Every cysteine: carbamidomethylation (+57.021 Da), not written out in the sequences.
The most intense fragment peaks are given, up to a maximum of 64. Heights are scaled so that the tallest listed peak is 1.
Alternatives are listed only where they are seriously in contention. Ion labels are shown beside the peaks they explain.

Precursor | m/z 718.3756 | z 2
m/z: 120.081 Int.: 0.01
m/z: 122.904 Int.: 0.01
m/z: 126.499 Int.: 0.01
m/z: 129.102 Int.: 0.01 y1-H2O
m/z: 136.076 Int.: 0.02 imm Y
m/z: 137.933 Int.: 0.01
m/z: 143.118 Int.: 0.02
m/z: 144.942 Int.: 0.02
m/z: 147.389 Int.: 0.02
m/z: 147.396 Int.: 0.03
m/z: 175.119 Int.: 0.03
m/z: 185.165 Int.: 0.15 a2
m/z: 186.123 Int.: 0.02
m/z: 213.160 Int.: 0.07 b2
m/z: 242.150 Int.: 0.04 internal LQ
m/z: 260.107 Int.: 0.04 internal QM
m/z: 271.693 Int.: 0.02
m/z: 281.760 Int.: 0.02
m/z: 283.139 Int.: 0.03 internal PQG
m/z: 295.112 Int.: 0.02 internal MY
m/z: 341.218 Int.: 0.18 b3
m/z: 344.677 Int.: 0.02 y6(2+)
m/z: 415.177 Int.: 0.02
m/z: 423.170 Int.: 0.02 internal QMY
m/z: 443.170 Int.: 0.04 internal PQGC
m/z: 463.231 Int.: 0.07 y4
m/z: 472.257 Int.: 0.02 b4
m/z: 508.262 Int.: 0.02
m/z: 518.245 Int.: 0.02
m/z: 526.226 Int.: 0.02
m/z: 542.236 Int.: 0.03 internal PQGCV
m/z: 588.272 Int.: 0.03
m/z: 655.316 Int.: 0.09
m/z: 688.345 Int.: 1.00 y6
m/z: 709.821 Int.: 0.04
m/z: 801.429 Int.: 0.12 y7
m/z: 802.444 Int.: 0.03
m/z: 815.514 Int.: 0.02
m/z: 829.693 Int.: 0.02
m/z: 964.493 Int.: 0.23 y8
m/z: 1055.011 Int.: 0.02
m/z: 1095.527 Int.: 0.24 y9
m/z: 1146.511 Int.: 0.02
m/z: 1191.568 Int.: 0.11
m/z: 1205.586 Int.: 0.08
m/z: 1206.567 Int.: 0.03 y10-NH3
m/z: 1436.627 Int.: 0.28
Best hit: VLQMYIPQGCVK
Posterior probability: 0.99
Calculated monoisotopic mass: 1434.7363 Da | Precursor error: +0.2 ppm | Matched intensity: 70% | Cleavages seen: 6 of 11 | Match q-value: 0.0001 | Protein: TBC1 domain family member 23 (LOC113497550, A0A7E5VX71) | Organism: Trichoplusia ni

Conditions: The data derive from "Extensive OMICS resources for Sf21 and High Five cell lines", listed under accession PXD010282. Organisms in this study: Spodoptera frugiperda and Trichoplusia ni. Sample conditions: strain: High Five; material: cells; extract: tryptic peptides, high pH reversed-phase prefractionated; method: MaxQuant Andromeda peak list, HCD FTMS. Enzyme used for proteolysis: trypsin. Peaks come from MaxQuant's processed lists, in which most multiply charged fragments are given as 1+.